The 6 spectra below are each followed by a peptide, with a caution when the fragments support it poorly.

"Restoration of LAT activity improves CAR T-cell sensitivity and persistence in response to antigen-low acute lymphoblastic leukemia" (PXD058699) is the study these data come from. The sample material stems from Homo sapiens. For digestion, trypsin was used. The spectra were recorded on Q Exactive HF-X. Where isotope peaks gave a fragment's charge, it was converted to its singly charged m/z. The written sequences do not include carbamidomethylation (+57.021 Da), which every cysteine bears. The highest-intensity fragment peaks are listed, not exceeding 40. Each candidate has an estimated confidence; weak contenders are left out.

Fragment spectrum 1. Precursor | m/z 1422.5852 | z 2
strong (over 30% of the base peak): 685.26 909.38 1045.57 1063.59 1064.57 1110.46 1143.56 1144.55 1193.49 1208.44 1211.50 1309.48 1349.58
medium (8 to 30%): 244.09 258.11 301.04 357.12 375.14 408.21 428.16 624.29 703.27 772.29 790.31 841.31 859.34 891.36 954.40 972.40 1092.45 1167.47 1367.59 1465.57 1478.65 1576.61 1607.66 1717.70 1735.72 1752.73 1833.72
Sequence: ENMAQESSIQEQGVTSNTSDSESSS[Phospho]K[Label:2H(4)] 0.15 or ENMAQESSIQEQGVTSNTSDSES[Phospho]SSK[Label:2H(4)] 0.15 or ENMAQESSIQEQGVTSNTSDSESS[Phospho]SK[Label:2H(4)] 0.15 or ENMAQESSIQEQGVTSNTSDS[Phospho]ESSSK[Label:2H(4)] 0.10
Labelled peaks, taking the likeliest candidate: b6-H2O = 685.26 | y25-NH3++ = 1349.58 | b4-H2O = 428.16 | b3-H2O = 357.12 | b9-H2O = 972.40 | b6 = 703.27 | b7-H2O = 772.29 | b2 = 244.09 | b3 = 375.14 | b8-H2O = 859.34 | b7 = 790.31

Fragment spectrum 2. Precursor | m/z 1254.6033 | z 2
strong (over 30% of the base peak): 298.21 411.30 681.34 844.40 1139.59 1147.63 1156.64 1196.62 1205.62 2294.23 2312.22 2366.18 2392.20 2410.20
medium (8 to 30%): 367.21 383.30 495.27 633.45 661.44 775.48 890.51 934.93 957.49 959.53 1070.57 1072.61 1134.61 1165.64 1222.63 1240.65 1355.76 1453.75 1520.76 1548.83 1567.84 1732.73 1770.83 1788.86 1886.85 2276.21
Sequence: LALLIHNDS[Phospho]LTS[Phospho]LIYGEQSEK[Label:2H(4)] 0.90 or LALLIHNDS[Phospho]LT[Phospho]SLIYGEQSEK[Label:2H(4)] 0.05
Calculated mass: 2507.1900 Da | Mass error: +0.8 ppm | Intensity explained: 50% | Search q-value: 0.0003 | Protein's organism: Homo sapiens
Labelled peaks, taking the likeliest candidate: y7 = 844.40 | y6 = 681.34 | b4 = 411.30 | b3 = 298.21 | parent-H3PO4++ = 1205.62 | y10-H3PO4 = 1139.59 | b10-H3PO4 = 1072.61 | y8 = 957.49 | b8 = 890.51 | b6 = 661.44 | y9 = 1070.57 | y4 = 495.27 | y3 = 367.21 | y16-H3PO4 = 1886.85 | b13-H3PO4 = 1453.75 | b7 = 775.48 | b9-H3PO4 = 959.53 | a4 = 383.30 | a6 = 633.45 | y11-H3PO4 = 1240.65

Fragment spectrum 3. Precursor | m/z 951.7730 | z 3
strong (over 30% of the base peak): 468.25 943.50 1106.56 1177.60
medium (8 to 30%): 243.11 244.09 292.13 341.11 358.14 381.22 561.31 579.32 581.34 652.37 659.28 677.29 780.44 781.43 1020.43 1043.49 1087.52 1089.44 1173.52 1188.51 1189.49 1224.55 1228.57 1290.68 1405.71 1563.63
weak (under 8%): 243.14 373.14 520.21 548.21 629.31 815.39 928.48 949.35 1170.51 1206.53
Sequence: S[Phospho]PSPVANTDASVNQDIAYYQALSAER[Label:13C(6)] 0.45 or SPS[Phospho]PVANTDASVNQDIAYYQALSAER[Label:13C(6)] 0.40
Protein's organism: Homo sapiens
Labelled peaks, taking the likeliest candidate: y10 = 1177.60 | y8 = 943.50 | y9 = 1106.56 | y4 = 468.25 | y6 = 652.37 | y7 = 780.44 | NQ internal = 243.11 | b11-H2O = 1089.44 | y11 = 1290.68 | y12 = 1405.71 | QD internal = 244.09 | y5 = 581.34 | NQD internal = 358.14 | y3 = 381.22 | b15 = 1563.63 | b12-NH3 = 1189.49 | b12-H2O = 1188.51 | YQ internal = 292.13 | b5 = 548.21 | y14-H2O++ = 815.39 | b9 = 949.35

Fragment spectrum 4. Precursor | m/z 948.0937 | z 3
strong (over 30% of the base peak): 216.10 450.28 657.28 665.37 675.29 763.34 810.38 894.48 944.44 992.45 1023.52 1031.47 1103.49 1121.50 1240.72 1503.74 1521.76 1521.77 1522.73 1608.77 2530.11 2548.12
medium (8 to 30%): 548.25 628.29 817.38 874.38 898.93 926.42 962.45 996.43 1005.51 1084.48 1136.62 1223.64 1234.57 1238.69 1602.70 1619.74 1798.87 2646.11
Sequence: SQSSEGVSSLSSSPSNSLETQSQSLS[Phospho]R[Label:13C(6)] 0.60 or SQSSEGVSSLSSSPSNSLETQSQS[Phospho]LSR[Label:13C(6)] 0.30
Protein's organism: Homo sapiens
Labelled peaks, taking the likeliest candidate: y9-H3PO4 = 1023.52 | y8-H3PO4 = 894.48 | y14-H3PO4 = 1521.76 | y6 = 763.34 | y6-H3PO4 = 665.37 | b7-H2O = 657.28 | y8 = 992.45 | b2 = 216.10 | y9 = 1121.50 | y4-H3PO4 = 450.28 | y14++ = 810.38 | y9-H2O = 1103.49 | b11-H2O = 1031.47 | b10-H2O = 944.44 | b7 = 675.29 | y14-NH3 = 1602.70 | y14 = 1619.74 | y7-NH3 = 874.38 | y10 = 1234.57 | y11-H3PO4 = 1223.64 | b10 = 962.45 | y4 = 548.25 | PSNSLE internal = 628.29

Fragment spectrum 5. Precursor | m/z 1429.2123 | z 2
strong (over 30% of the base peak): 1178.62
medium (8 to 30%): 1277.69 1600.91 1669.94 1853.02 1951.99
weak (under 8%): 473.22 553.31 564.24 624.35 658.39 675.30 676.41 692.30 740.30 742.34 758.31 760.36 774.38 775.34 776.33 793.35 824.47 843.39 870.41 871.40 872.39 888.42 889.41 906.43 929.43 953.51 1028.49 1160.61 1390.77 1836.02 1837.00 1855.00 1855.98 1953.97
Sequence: SSQNFQTLPSS[Phospho]PLLVPQESLASSEVK[Label:2H(4)] 0.90 or SSQNFQTLPS[Phospho]SPLLVPQESLASSEVK[Label:2H(4)] 0.05
Calculated mass: 2856.4096 Da | Mass error: +0.2 ppm | Intensity explained: 76% | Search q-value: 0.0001 | Protein's organism: Homo sapiens
Labelled peaks, taking the likeliest candidate: y11 = 1178.62 | y12 = 1277.69 | y18 = 1951.99 | y15 = 1600.91 | y16-H3PO4 = 1669.94 | b8 = 906.43 | b8-H2O = 888.42 | y11-H2O = 1160.61 | b8-NH3 = 889.41 | b5 = 564.24 | y13 = 1390.77 | y5 = 553.31 | y8 = 824.47 | y6 = 624.35 | b7-H2O = 775.34 | b7 = 793.35 | b7-NH3 = 776.33 | y9 = 953.51 | b6 = 692.30

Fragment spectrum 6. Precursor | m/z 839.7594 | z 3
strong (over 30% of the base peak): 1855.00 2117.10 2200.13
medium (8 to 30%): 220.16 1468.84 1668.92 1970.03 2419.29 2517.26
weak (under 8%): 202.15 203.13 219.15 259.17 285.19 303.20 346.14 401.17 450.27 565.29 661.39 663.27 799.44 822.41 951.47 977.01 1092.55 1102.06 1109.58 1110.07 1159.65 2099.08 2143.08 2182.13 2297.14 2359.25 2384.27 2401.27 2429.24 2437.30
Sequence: SK[Label:2H(4)]T[Phospho]FDWAEFR[Label:13C(6)]PIQQALAQER[Label:13C(6)] 0.75 or S[Phospho]K[Label:2H(4)]TFDWAEFR[Label:13C(6)]PIQQALAQER[Label:13C(6)] 0.10
Protein's organism: Homo sapiens
Labelled peaks, taking the likeliest candidate: y18-H3PO4 = 2200.13 | y17 = 2117.10 | y15 = 1855.00 | y16 = 1970.03 | parent = 2517.26 | y14 = 1668.92 | b2 = 220.16 | y12 = 1468.84 | y13++ = 799.44 | y10 = 1159.65 | b2-H2O = 202.15 | b4-H3PO4 = 450.27 | b5 = 663.27 | b3-H3PO4 = 303.20 | y17-H2O = 2099.08 | b5-H3PO4 = 565.29 | y11++ = 661.39 | b3 = 401.17 | y16-NH3++ = 977.01 | b2-NH3 = 203.13 | b7-H3PO4 = 822.41